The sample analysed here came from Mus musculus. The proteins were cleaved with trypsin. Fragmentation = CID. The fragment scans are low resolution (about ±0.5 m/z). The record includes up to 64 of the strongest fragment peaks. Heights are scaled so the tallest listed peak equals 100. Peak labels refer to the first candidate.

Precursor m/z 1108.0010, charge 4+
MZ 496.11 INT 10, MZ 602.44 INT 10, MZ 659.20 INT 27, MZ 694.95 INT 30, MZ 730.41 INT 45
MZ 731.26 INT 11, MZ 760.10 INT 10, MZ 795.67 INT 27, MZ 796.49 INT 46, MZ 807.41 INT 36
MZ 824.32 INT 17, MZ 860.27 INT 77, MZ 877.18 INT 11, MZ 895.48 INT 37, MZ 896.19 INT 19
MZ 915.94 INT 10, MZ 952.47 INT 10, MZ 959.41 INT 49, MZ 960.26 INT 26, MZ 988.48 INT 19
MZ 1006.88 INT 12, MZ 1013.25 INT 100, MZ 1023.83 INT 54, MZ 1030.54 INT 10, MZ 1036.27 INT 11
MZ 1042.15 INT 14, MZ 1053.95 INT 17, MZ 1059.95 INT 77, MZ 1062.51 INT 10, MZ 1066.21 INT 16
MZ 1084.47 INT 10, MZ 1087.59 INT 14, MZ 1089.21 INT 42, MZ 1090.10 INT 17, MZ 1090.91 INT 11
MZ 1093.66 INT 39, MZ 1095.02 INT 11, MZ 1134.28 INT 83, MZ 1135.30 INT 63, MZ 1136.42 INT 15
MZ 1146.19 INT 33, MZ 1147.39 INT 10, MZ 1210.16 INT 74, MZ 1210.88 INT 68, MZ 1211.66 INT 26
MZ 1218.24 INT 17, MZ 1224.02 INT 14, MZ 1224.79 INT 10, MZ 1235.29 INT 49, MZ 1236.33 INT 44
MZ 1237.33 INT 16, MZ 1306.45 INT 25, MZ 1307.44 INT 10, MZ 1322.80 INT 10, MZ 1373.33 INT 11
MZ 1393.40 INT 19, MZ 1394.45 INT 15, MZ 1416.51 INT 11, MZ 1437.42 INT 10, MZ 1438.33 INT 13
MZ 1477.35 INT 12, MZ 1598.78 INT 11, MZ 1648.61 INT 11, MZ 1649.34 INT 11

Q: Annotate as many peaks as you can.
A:
496.11,y4
602.44,b9^2
694.95,b11^2
730.41,b12^2
760.10,y6
824.32,b14^2
860.27,b15^2
895.48,b16^2
959.41,b17^2
1023.83,b19^2
1089.21,b20^2
1134.28,y9
1135.30,y9 iso1
1146.19,b21^2
1210.16,b22^2
1218.24,y10-NH3
1235.29,y10
1236.33,y10 iso1
1306.45,y11
1307.44,y11 iso1
1322.80,b24^2
1373.33,b25^2
1393.40,y12
1394.45,y12 iso1
1437.42,b26^2
1648.61,b30^2

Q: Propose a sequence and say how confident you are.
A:
1. [TMT6plex]-NPHVQQAAQNAAMGAAQGAMNQPQTQYSATPNYTYSNEM[Oxidation] - very strong